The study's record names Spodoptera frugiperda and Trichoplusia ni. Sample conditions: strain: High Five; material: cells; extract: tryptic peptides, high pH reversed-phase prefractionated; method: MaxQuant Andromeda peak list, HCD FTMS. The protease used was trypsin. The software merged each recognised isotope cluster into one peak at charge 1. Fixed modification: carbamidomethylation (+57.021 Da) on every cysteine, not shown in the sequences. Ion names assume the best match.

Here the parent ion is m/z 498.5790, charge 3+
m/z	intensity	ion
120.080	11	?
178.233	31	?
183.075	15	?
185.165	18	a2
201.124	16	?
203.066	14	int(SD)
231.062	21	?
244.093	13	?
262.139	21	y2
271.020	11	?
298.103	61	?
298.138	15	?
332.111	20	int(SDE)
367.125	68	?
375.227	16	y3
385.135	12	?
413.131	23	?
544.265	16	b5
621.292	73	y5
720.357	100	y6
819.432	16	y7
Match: LVSDEMVVDMIDK
Estimated confidence: 0.98
Modifications: none; Monoisotopic mass: 1492.7153 Da; Error: -0.1 ppm; Backbone bonds with an ion: 6 of 12; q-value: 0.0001; Protein's organism: Trichoplusia ni; Stretches of unproven order: L1-E5, D9-M10, D12-K13